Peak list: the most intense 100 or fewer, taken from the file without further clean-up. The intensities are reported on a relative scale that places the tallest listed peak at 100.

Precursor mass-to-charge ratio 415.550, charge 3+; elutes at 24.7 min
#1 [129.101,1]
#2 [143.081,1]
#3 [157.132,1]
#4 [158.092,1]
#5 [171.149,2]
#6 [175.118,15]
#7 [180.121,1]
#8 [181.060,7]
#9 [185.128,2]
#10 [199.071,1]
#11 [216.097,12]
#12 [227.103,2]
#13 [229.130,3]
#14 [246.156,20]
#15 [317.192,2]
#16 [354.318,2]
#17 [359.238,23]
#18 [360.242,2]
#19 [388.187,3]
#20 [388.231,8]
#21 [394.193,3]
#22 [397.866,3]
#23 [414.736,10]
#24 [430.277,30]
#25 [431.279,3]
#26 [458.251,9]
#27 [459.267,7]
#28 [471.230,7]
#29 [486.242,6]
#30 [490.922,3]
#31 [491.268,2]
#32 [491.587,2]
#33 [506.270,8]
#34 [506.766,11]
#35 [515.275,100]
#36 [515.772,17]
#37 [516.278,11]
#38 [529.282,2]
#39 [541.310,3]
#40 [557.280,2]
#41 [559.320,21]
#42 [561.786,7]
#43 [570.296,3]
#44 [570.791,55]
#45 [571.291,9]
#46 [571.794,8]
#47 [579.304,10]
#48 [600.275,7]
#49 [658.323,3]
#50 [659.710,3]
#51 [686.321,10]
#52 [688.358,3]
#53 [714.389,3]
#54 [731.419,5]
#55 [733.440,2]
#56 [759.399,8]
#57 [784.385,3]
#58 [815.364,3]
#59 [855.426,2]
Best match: SQNRAEEAIAR
Reliability: 0.99
Modified residues: none; Elemental formula: C49H85N19O19; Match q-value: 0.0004; Observed mass: 1243.628 Da; Order not fixed by the main ion series: none
Explained peaks: y9++ = 515.275 | y10-NH3++ = 570.791 | y4+ = 430.277 | y3+ = 359.238 | y5+ = 559.320 | y2+ = 246.156 | y9++ 13C = 515.772 | y1+ = 175.118 | b2+ = 216.097 | y9++ 13C2 = 516.278 | y9-NH3++ = 506.766 | b6+ = 686.321 | y10++ = 579.304 | y8++ = 458.251 | y10-NH3++ 13C = 571.291 | y10-NH3++ 13C2 = 571.794 | y7+ = 759.399 | y9-H2O++ = 506.270 | internal-NRAE = 471.230 | b4+ = 486.242 | b7+ = 815.364 | y5-H2O+ = 541.310 | y2-NH3+ = 229.130 | y4+ 13C = 431.279 | a6+ = 658.323 | y6+ = 688.358 | y10-H2O++ = 570.296 | a5+ = 529.282 | b5+ = 557.280 | internal-AI = 185.128 | y3+ 13C = 360.242 | b2-NH3+ = 199.071 | internal-AI-CO = 157.132 | y3++ = 180.121 | y1-NH3+ = 158.092

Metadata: The proteins were cleaved with trypsin. Data were collected with HCD fragmentation on Q Exactive.